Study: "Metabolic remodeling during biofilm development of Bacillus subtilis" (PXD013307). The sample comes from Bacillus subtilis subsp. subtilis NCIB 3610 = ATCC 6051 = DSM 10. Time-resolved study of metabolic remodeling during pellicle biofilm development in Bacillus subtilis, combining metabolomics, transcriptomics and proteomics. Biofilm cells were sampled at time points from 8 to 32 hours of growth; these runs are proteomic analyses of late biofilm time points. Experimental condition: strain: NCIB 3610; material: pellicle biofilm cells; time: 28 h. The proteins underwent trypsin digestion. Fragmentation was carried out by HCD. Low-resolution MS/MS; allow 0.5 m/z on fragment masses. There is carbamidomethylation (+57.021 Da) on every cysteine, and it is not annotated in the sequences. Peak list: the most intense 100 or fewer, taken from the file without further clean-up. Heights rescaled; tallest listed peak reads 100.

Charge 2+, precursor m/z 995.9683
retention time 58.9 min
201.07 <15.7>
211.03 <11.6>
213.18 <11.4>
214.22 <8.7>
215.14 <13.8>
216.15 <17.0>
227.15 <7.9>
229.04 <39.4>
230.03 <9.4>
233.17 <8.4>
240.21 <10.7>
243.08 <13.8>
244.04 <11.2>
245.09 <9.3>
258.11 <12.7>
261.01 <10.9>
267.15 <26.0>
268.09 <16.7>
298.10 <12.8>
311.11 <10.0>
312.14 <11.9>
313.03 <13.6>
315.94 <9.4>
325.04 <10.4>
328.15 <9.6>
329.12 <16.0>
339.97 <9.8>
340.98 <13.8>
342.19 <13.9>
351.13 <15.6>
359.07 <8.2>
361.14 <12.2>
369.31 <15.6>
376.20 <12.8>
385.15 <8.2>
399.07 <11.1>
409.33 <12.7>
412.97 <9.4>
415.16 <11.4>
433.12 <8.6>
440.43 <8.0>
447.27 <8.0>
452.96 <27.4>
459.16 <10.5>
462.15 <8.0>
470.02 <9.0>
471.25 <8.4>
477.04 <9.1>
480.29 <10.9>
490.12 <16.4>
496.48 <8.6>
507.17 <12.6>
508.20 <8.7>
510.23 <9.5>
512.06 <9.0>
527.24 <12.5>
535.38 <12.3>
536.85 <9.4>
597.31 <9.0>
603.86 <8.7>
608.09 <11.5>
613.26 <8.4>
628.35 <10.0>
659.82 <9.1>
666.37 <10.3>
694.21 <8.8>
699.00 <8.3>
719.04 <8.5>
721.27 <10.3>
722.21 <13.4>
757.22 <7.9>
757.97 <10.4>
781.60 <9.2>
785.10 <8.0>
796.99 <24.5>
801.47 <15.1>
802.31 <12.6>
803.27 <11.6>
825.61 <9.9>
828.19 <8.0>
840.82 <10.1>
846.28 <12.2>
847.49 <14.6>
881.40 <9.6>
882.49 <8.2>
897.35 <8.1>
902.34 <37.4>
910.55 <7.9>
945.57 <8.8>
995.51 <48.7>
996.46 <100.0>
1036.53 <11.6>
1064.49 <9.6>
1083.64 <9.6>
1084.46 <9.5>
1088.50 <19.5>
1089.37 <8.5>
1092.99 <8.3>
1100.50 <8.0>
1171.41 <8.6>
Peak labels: 361.14 -> y3 | 490.12 -> y4 | 902.34 -> y8 | 1088.50 -> y9 | 796.99 -> y13++ | 229.04 -> b2 | 342.19 -> b3 | 399.07 -> b4 | 211.03 -> b2-H2O | 201.07 -> a2
Interpretation: IDLGPMM(ox)EWGLEIEEGR
Match probability: 60%
Other possibilities: IDLGPM(ox)MEWGLEIEEGR (confidence 35%)
Protein match: Ferredoxin--NADP reductase 1 (ycgT, O31475); Protein positions: 252-268; Neutral mass: 1989.922 Da